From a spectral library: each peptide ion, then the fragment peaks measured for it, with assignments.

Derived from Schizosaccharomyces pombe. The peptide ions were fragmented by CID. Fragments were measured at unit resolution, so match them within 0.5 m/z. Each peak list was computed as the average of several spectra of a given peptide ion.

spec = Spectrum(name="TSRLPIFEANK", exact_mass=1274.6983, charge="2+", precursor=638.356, mz=np.array([374.40,458.50,535.20,556.20,557.40,571.60,573.40,574.40,589.70,599.90,607.50,608.40,610.60,611.50,640.50,668.50,669.40,688.30,723.50,724.90,735.50,746.80,770.10,782.50,784.50,785.60,787.20,815.50,816.60,818.50,835.80,849.50,884.30,944.50,945.50,962.50,1015.60,1016.60,1129.60,1130.60]), intensity=np.array([210,176,505,314,358,169,1000,636,208,244,219,278,174,173,192,459,212,254,179,179,400,243,166,201,251,178,281,514,226,272,623,315,330,676,297,270,515,263,323,464]), label=["","","","","","","","","","","","y5+","","","a6+","b6+","b6+ isotope","","","","","","","","","","","b7+","b7+ isotope","y7+","","","","b8+","b8+ isotope","","b9+","b9+ isotope","b10+",""])
Match probability: 0.99

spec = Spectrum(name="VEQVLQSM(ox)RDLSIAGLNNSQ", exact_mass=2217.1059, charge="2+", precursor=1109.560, mz=np.array([412.20,462.40,540.40,557.50,569.50,614.50,615.60,632.60,685.70,686.40,703.30,740.30,799.30,813.30,816.20,819.30,886.50,903.30,968.60,977.60,1126.20,1202.30,1287.70,1315.60,1316.30,1379.70,1402.80,1403.90,1488.50,1497.80,1515.90,1516.90,1521.80,1523.00,1587.00,1588.00,1643.80,1757.10,1757.90,1871.70]), intensity=np.array([33,32,29,29,27,21,25,86,38,56,302,24,37,30,103,28,26,134,40,23,58,34,40,229,43,22,126,63,25,39,1000,130,88,30,376,113,34,234,79,46]), label=["","y4+","","","b5+","y6-H2O+","","y6+","","y7-NH3+","y7+","","y8-NH3+","","y8+ or y15-H2O++","","y9-NH3+","y9+","","","","","","b11+","","","b12+","b12+ isotope","","b13-H2O+","b13+","b13+ isotope","y14+","y14+ isotope","b14+","b14+ isotope","b15+","b16+","b16+ isotope",""])
Match probability: 0.99

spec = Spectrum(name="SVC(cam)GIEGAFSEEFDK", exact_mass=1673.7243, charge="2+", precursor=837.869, mz=np.array([386.10,409.30,499.20,538.40,613.30,628.20,667.20,685.20,735.80,745.00,745.50,754.40,755.40,756.30,774.40,785.40,802.00,806.60,811.30,819.30,820.30,825.50,826.10,901.40,902.40,903.40,919.30,921.50,929.50,939.80,948.50,949.50,972.30,1029.40,1030.40,1140.50,1158.40,1159.50,1328.50,1528.60]), intensity=np.array([114,93,121,147,109,120,123,112,111,1000,219,430,110,226,131,117,188,88,123,148,158,84,130,571,122,137,133,119,95,83,122,102,199,888,186,112,892,235,242,85]), label=["b4-H2O+","y3+","b5-H2O+","y4+","","b6-H2O+","y5+","b7-H2O+","","y13++","","y6+","y6+ isotope","b8-H2O+","b8+","","","","","","","","","y7+","y7+ isotope","b9-H2O+","","b9+","","","","","y8+","y9+","y9+ isotope","y10-H2O+","y10+","y10+ isotope","y12+","b14+"])
Match probability: 0.99